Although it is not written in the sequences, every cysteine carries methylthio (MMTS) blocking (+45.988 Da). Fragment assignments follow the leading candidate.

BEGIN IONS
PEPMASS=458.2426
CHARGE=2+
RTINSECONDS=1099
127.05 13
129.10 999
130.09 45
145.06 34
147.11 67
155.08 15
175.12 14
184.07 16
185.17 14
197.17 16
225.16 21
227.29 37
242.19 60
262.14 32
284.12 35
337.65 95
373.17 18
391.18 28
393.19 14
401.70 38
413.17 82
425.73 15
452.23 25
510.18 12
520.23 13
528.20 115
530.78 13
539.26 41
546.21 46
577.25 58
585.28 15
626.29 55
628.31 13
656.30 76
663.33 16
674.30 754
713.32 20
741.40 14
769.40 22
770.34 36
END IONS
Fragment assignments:
ion	m/z
y1	147.11
y2	262.14
y3	391.18
y4	520.23
y5	577.25
y6	674.30
y6++	337.65
y7++	401.70
b2	242.19
y1-H2O	129.10
y1-NH3	130.09
y3-H2O	373.17
y7-NH3++	393.19
b2-NH3	225.16
internal-PG	155.08
internal-PGE	284.12
internal-PGEE	413.17
internal-PGEED	528.20
Possible peptides:
  LKPGEEDK	0.99
Mods: none | Calculated mass: 914.4709 Da | Bond coverage: 7 of 7 | Order not shown by the fragments: none

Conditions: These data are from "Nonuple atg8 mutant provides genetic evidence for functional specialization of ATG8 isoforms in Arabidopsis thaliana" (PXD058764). The sample under study is from Arabidopsis thaliana. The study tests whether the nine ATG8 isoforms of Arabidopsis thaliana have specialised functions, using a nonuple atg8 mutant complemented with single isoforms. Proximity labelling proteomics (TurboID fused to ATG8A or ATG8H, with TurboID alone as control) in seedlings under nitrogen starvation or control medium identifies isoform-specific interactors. Experimental condition: strain: Col-0; material: seedlings, 7-day-old; extract: streptavidin pull-down of biotinylated proteins, on-bead trypsin digest. Digestion protease: trypsin. These are HCD spectra acquired on Orbitrap Exploris 480.